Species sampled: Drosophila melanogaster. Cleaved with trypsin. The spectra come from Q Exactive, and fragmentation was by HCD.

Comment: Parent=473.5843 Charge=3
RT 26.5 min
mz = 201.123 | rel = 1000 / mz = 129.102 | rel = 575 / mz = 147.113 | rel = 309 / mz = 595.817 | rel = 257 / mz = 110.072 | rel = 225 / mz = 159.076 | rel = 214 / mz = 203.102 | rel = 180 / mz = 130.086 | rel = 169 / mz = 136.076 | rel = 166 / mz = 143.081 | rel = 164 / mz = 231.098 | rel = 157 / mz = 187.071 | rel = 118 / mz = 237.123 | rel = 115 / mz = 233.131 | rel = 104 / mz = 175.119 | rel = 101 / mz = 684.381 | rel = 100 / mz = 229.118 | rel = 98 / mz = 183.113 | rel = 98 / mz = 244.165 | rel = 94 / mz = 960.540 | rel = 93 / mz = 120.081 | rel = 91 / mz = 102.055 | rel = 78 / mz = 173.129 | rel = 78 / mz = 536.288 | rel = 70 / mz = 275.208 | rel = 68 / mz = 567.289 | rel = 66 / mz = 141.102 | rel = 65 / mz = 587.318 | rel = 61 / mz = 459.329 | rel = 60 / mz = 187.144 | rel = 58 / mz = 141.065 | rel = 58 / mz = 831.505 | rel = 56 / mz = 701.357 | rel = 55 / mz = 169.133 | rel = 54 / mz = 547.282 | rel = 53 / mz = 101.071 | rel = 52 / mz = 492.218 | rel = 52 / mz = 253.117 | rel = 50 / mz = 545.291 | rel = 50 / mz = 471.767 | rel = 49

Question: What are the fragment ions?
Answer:
* 147.113 = y1
* 275.208 = y2
* 459.329 = y4
* 831.505 = y7
* 960.540 = y8
* 545.291 = y9++
* 595.817 = y10++
* 229.118 = b2
* 129.102 = y1-H2O
* 130.086 = y1-NH3
* 471.767 = y8-H2O++
* 536.288 = y9-H2O++
* 201.123 = a2
* 203.102 = TE-CO internal
* 231.098 = TE internal
* 102.055 = immonium E

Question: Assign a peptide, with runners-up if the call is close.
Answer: DLTEEDKEALKK
Assignment confidence: near certain, 99%

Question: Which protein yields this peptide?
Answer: DnaJ homolog shv (shv, Q9VPQ2), residues 329 to 340.

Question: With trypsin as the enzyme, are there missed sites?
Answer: The peptide has 2, after K7 and K11.